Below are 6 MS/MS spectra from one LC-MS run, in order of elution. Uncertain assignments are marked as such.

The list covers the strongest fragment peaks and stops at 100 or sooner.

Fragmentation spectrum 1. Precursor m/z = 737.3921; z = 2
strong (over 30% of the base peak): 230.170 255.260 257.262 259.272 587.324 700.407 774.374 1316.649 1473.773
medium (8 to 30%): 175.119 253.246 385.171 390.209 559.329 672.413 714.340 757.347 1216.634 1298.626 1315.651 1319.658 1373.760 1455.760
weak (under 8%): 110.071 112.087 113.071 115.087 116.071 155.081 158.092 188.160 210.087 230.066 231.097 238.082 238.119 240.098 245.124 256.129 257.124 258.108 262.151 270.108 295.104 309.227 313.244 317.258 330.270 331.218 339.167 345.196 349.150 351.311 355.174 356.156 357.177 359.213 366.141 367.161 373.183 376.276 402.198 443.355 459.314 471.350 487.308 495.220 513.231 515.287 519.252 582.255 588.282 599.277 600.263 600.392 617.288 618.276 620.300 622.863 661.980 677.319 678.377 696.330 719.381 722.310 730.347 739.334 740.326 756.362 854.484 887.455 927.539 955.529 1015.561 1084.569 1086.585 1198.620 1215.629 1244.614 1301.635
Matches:
1) [TMT6plex]-EK[Succinyl]IPGTEQSR - strong
PTMs: a TMT 6/10/11-plex tag on the N-terminus and succinylation on K2
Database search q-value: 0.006
Order not fixed by the main ion series: none
Labelled peaks:
mz,ion
175.119,y1
262.151,y2
390.209,y3
519.252,y4
620.300,y5
677.319,y6
339.167,y6 2+
774.374,y7
887.455,y8
359.213,b1
587.324,b2
700.407,b3
854.484,b5
955.529,b6
1084.569,b7
158.092,y1-NH3
245.124,y2-NH3
373.183,y3-NH3
756.362,y7-H2O
757.347,y7-NH3
331.218,a1
559.329,a2
672.413,a3
927.539,a6
1473.773,prec
238.119,internal PGT-H2O
256.129,internal PGT
385.171,internal PGTE
513.231,internal PGTEQ
600.263,internal PGTEQS
112.087,imm R-NH3
230.170,whole tag

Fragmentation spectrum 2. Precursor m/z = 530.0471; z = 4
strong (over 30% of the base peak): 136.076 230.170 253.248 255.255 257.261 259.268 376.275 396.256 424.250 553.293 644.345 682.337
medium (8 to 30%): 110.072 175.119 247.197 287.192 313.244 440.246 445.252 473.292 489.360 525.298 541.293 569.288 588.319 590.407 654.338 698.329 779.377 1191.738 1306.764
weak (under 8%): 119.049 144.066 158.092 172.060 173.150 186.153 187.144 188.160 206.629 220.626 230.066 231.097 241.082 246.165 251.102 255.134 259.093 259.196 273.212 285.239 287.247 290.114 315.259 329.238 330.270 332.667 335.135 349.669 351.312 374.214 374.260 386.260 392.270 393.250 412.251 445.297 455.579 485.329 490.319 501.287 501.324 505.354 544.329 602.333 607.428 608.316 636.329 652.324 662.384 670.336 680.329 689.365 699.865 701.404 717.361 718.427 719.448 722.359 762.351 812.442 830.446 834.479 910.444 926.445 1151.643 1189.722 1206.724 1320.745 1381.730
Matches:
1) [TMT6plex]-GH[Oxidation]EEIDK[TMT6plex]DETLK[TMT6plex] - moderate
Labelled peaks:
mz,ion
376.275,y1
489.360,y2
590.407,y3
719.448,y4
834.479,y5
1191.738,y6
1306.764,y7
287.192,b1
440.246,b2
220.626,b2 2+
569.288,b3
698.329,b4
349.669,b4 2+
926.445,b6
699.865,b8 2+
259.196,a1
412.251,a2
541.293,a3
670.336,a4
110.072,imm H
230.170,whole tag

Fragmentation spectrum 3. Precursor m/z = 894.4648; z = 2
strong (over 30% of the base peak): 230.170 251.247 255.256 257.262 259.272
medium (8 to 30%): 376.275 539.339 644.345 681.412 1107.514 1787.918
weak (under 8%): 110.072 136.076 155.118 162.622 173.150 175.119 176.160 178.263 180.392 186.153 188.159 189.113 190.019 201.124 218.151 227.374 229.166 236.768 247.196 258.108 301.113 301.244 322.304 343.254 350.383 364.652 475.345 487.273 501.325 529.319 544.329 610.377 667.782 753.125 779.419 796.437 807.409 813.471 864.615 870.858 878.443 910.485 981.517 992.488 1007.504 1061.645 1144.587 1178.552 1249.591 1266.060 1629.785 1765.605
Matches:
1) [TMT6plex]-AK[Succinyl]DYANDAAYK[TMT6plex] - strong
PTMs: a TMT 6/10/11-plex tag on the N-terminus, succinylation on K2 and a TMT 6/10/11-plex tag on K11
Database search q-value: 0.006
Taxon: Pisum sativum
Order not fixed by the main ion series: A1-K2
Labelled peaks:
mz,ion
376.275,y1
539.339,y2
610.377,y3
681.412,y4
796.437,y5
910.485,y6
981.517,y7
1144.587,y8
529.319,b2
644.345,b3
807.409,b4
878.443,b5
992.488,b6
1107.514,b7
1178.552,b8
1249.591,b9
779.419,y5-NH3
501.325,a2
1787.918,prec
258.108,internal DAA
301.113,internal AND
136.076,imm Y
230.170,whole tag

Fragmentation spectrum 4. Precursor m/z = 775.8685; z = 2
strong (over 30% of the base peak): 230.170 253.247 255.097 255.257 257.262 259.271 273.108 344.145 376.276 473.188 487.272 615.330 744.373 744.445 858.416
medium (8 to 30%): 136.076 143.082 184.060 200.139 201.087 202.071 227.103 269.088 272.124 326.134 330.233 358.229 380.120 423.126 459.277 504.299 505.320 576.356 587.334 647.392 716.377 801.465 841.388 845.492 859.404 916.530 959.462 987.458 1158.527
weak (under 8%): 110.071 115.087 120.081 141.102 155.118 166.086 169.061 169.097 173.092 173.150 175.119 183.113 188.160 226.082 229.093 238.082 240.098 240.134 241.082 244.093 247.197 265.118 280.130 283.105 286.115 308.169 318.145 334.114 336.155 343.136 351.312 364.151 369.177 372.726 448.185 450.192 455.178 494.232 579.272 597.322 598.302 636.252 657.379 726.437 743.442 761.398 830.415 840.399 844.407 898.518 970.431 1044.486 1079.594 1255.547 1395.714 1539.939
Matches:
1) [TMT6plex]-QEQENEGNNIF - very strong
PTMs: a TMT 6/10/11-plex tag on the N-terminus
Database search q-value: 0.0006
Order not fixed by the main ion series: N9-I10
Labelled peaks:
mz,ion
166.086,y1
358.229,b1
487.272,b2
615.330,b3
744.373,b4
858.416,b5
987.458,b6
1044.486,b7
1158.527,b8
597.322,b3-H2O
598.302,b3-NH3
840.399,b5-H2O
841.388,b5-NH3
970.431,b6-NH3
1255.547,b9-NH3
330.233,a1
459.277,a2
587.334,a3
716.377,a4
830.415,a5
959.462,a6
120.081,imm F
230.170,whole tag

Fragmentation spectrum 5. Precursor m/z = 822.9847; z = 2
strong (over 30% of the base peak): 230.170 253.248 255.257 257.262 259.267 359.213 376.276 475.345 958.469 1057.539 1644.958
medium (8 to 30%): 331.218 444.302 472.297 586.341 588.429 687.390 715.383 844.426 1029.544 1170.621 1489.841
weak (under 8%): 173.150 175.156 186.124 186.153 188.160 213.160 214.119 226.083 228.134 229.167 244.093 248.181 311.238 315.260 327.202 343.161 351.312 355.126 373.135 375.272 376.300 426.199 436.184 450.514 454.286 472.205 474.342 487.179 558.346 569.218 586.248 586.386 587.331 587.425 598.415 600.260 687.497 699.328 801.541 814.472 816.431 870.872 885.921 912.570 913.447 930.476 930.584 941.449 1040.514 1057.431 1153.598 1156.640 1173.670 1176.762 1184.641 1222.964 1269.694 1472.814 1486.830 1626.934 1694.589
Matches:
1) [TMT6plex]-EINEENVIVK[TMT6plex] - very strong
PTMs: a TMT 6/10/11-plex tag on the N-terminus and a TMT 6/10/11-plex tag on K10
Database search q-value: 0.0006
Order not fixed by the main ion series: none
Labelled peaks:
mz,ion
376.276,y1
475.345,y2
588.429,y3
687.497,y4
801.541,y5
930.584,y6
1173.670,y8
359.213,b1
472.297,b2
586.341,b3
715.383,b4
844.426,b5
958.469,b6
1057.539,b7
1170.621,b8
1269.694,b9
912.570,y6-H2O
1156.640,y8-NH3
454.286,b2-H2O
941.449,b6-NH3
1040.514,b7-NH3
1153.598,b8-NH3
331.218,a1
444.302,a2
558.346,a3
687.390,a4
816.431,a5
930.476,a6
1029.544,a7
814.472,prec-NH3 2+
1644.958,prec
186.124,internal NV-CO
213.160,internal VI
214.119,internal NV
226.083,internal NE-H2O
228.134,internal IN
244.093,internal NE
327.202,internal NVI
343.161,internal ENV
355.126,internal NEE-H2O
373.135,internal NEE
472.205,internal EENV
487.179,internal NEEN
230.170,whole tag

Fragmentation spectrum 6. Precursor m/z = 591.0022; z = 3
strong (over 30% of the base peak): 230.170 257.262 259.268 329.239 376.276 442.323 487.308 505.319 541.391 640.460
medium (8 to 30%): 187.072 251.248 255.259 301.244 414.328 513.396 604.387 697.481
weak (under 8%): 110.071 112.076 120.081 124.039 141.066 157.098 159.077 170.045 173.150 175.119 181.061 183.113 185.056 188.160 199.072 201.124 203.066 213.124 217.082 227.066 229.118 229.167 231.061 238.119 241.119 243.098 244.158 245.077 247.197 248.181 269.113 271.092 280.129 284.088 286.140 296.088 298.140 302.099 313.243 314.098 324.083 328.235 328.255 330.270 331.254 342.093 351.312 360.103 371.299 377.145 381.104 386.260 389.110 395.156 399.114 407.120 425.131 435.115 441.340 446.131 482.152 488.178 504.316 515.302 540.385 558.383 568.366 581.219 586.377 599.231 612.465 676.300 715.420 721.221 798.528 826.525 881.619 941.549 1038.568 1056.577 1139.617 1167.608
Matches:
1) [TMT6plex]-VIVVGEDDE[Dehydrated]VEK[TMT6plex] - weak
2) [TMT6plex]-VIVVGEDD[Dehydrated]EVEK[TMT6plex] - very weak
The fragments leave the site open.
Labelled peaks, assuming the first:
mz,ion
376.276,y1
505.319,y2
604.387,y3
715.420,y4
329.239,b1
442.323,b2
541.391,b3
640.460,b4
697.481,b5
826.525,b6
941.549,b7
1056.577,b8
1167.608,b9
487.308,y2-H2O
244.158,y2-H2O 2+
586.377,y3-H2O
1038.568,b8-H2O
301.244,a1
414.328,a2
513.396,a3
612.465,a4
798.528,a6
1139.617,a9
157.098,internal VG
159.077,internal GE-CO
187.072,internal GE
199.072,internal DE[Dehydrated]-CO
201.124,internal VE-CO
203.066,internal DD-CO
217.082,internal ED-CO
227.066,internal DE[Dehydrated]
229.118,internal VE
231.061,internal DD
245.077,internal ED
284.088,internal GED-H2O
286.140,internal VGE
302.099,internal GED
324.083,internal DDE[Dehydrated]-H2O
342.093,internal DDE[Dehydrated]
360.103,internal EDD
230.170,whole tag

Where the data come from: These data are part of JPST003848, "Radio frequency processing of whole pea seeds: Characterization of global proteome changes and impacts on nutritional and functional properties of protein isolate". Sample: Lathyrus oleraceus subsp. oleraceus. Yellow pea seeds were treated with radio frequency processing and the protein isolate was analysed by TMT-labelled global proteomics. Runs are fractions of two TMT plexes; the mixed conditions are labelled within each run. Sample details: material: seed protein isolate. Enzyme used for proteolysis: trypsin. Spectra from Q Exactive.